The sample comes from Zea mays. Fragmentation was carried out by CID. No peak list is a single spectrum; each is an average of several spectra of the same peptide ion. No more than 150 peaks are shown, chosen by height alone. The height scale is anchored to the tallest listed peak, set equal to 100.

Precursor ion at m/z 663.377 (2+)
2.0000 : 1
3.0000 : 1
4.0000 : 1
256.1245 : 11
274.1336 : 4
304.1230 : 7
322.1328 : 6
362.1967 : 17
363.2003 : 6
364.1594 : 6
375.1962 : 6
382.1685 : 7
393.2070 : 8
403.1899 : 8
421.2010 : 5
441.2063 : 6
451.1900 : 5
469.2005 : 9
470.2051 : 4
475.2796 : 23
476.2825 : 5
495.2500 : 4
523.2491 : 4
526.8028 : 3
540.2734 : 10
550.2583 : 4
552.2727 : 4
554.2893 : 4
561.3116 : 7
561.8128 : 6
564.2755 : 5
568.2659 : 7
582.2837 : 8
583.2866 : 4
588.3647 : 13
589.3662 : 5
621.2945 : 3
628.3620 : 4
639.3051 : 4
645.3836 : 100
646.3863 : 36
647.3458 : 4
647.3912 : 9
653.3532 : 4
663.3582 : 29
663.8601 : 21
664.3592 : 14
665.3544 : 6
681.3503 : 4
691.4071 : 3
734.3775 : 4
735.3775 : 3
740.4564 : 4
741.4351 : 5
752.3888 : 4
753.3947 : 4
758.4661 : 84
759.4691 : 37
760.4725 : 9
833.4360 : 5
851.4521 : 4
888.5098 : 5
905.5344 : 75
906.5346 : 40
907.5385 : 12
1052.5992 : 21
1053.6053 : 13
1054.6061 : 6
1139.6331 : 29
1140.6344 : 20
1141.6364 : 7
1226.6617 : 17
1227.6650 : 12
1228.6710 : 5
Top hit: VSSFFLGLLSQK (99%)
Chemical formula: C63H100N14O17
Matched intensity: 91%
Bonds covered: 9 of 11
Order not fixed by the main ion series: S10-K12
Peak identities: 362.1967: y(3) +SQK; 475.2796: y(4) +L; 588.3647: y(5) +L; 645.3836: y(6) +G; 758.4661: y(7) +L; 905.5344: y(8) +F; 1052.5992: y(9) +F; 526.8028: y(9)^2; 1139.6331: y(10) +S; 1226.6617: y(11) +S; 274.1336: b(3) +VSS; 421.2010: b(4) +F; 568.2659: b(5) +F; 681.3503: b(6) +L; 851.4521: b(8) +GL; 628.3620: y(6)-NH3; 740.4564: y(7)-H2O; 741.4351: y(7)-NH3; 888.5098: y(8)-NH3; 561.3116: y(10)-H2O^2; 256.1245: b(3)-H2O; 403.1899: b(4)-H2O; 550.2583: b(5)-H2O; 833.4360: b(8)-H2O; 393.2070: a(4); 540.2734: a(5); 653.3532: a(6); 663.3582: p^2; 304.1230: int(SSF-H2O); 322.1328: int(SSF); 364.1594: int(SFF-H2O); 382.1685: int(SFF); 469.2005: int(SSFF); 495.2500: int(SFFL); 363.2003: y(3) isotope; 470.2051: int(SSFF) isotope; 476.2825: y(4) isotope; 561.8128: y(10)-H2O^2 isotope; 589.3662: y(5) isotope; 646.3863: y(6) isotope; 647.3912: y(6) 2nd isotope; 663.8601: p^2 isotope; 664.3592: p^2 2nd isotope; 759.4691: y(7) isotope; 760.4725: y(7) 2nd isotope; 906.5346: y(8) isotope; 907.5385: y(8) 2nd isotope; 1053.6053: y(9) isotope; 1054.6061: y(9) 2nd isotope; 1140.6344: y(10) isotope; 1141.6364: y(10) 2nd isotope; 1227.6650: y(11) isotope; 1228.6710: y(11) 2nd isotope